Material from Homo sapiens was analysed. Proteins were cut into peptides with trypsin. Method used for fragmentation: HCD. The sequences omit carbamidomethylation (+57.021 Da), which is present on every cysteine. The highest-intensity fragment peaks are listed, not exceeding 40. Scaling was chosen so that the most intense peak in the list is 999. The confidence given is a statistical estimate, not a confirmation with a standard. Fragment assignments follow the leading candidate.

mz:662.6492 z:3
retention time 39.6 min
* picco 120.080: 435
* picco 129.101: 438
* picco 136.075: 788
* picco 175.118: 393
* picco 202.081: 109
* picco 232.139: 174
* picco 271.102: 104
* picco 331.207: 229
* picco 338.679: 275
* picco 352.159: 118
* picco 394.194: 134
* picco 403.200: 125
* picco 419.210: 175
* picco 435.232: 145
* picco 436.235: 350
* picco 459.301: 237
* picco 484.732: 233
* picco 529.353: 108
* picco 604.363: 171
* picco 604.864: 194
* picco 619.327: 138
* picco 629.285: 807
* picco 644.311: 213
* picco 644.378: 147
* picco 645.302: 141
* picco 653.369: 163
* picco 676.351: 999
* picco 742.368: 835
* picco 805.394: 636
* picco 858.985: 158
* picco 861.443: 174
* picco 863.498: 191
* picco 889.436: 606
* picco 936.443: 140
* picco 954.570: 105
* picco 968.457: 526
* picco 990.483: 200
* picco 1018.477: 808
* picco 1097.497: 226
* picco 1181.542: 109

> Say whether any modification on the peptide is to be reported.
No, none to report.

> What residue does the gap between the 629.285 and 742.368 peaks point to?
The gap comes to 113.083. The residue that fits is leucine or isoleucine (L/I), residue mass 113.084.

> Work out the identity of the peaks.
imm F = 120.080 | imm Y = 136.075 | y1 = 175.118 | y2 = 232.139 | y3 = 331.207 | y6^2 = 338.679 | y7-H2O^2 = 394.194 | y7^2 = 403.200 | y4 = 459.301 | y8^2 = 484.732 | y5 = 619.327 | b5 = 629.285 | y6 = 676.351 | b6 = 742.368 | y7 = 805.394 | a7 = 861.443 | b7 = 889.436 | y8 = 968.457 | a8 = 990.483 | b8 = 1018.477 | y9 = 1097.497 | b9 = 1181.542

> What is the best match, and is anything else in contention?
ERVEDLFEYEGCKVGR
How sure: 99%
Runners-up: -

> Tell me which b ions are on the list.
b5, b6, b7, b8 and b9.